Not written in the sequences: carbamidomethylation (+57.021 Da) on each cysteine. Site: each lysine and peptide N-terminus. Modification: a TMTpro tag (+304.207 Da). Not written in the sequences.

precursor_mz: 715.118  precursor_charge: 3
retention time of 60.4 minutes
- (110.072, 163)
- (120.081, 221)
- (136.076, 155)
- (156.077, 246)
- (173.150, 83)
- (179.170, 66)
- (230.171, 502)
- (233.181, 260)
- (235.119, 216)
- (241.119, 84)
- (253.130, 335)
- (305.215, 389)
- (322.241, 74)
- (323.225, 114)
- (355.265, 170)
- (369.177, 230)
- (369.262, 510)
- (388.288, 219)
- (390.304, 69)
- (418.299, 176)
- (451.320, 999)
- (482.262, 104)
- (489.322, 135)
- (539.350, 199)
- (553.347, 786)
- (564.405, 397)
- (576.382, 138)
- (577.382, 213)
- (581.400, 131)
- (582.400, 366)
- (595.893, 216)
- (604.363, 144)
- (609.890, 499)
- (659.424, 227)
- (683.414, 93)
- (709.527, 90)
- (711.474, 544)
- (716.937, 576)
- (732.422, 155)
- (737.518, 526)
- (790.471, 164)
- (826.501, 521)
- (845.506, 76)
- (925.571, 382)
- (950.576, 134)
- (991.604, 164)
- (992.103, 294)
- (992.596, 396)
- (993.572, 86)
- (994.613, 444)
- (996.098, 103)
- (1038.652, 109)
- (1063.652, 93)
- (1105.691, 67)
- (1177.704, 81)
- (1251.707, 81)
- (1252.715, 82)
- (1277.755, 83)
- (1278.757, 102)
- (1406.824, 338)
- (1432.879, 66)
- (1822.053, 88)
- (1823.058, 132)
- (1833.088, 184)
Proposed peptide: KPE[Methyl]QIVDFLK
Confidence: 0.85
Alternatives: other - 0.15
Mods: methylation on E3; Intensity explained: 53%; Bond coverage: 8 of 9; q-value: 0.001; From protein: Serine/threonine-protein phosphatase 6 regulatory subunit 3 (PPP6R3, Q5H9R7); Taxon: Homo sapiens; Measured neutral mass: 2142.332 Da
Peak annotations: 120.081 is imm(F) | 241.119 is internal-PE[Methyl] | 305.215 is whole tag | 369.177 is internal-PE[Methyl]Q | 369.262 is b1^2 | 451.320 is y1 | 482.262 is internal-PE[Methyl]QI | 489.322 is b3^2 | 553.347 is b4^2 | 564.405 is y2 | 609.890 is b5^2 | 659.424 is b6^2 | 709.527 is a1 | 711.474 is y3 | 716.937 is b7^2 | 737.518 is b1 | 790.471 is b8^2 | 826.501 is y4 | 925.571 is y5 | 1038.652 is y6 | 1105.691 is b4 | 1406.824 is y9 | 1432.879 is b7

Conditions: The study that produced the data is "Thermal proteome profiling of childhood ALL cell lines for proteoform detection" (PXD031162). Sample species: Homo sapiens. Sample details: material: cells; health: childhood B cell precursor acute lymphoblastic leukemia; extract: soluble protein after heat treatment; fraction: 55. The proteins had been digested by trypsin. Instrument = Q Exactive HF; fragmentation = HCD.